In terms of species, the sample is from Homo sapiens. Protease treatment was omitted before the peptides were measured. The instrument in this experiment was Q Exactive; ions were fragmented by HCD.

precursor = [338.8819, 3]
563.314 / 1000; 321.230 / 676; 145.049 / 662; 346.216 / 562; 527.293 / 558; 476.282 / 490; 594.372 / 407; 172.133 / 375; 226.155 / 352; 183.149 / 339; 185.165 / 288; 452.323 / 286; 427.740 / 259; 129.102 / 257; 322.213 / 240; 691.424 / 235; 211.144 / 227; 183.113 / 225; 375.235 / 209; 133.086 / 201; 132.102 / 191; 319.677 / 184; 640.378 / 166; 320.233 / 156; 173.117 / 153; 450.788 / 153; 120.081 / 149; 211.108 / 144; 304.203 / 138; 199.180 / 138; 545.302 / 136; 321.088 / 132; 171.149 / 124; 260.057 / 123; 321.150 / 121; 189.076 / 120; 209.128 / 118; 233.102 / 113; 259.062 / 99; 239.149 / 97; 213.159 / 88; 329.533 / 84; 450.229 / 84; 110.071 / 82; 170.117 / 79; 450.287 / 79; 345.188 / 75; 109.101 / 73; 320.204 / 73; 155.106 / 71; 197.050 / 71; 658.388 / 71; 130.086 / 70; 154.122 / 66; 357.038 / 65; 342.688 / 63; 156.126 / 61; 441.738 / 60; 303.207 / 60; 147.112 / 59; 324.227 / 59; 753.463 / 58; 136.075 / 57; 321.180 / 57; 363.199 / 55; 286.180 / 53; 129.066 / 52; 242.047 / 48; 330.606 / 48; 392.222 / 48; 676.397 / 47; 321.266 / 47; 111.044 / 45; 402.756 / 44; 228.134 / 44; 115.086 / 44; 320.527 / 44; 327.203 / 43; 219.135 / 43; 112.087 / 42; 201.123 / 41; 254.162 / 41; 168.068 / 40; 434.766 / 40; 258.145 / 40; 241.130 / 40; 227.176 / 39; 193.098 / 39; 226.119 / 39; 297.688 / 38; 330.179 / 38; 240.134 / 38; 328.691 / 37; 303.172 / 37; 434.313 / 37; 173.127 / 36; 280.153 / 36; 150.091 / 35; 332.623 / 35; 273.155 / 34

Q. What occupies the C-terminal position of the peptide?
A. Leucine or isoleucine, L/I.

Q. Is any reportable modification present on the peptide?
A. No, none to report.

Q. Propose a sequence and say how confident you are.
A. KPILSTRSL
Estimated confidence: confident
Also possible: nothing close

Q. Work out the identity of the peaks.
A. y5 563.314, b3-18 321.230, y4 476.282, b2 226.155, b4 452.323, b3-17 322.213, y3 375.235, y1 132.102, y5-18 545.302, b2-17 209.128, int. STR 345.188, y6-18 658.388, int. PIL 324.227, y6 676.397, y2 219.135, imm. R-17 112.087, y2-18 201.123, y8-18^2 434.766, b4-18 434.313, y5-18^2 273.155

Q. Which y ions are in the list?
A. y1, y2, y3, y4, y5 and y6.

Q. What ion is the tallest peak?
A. m/z 563.314 is assigned as y5, that is, the last 5 residues (STRSL), charge 1+.

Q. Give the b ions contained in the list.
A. b2 and b4.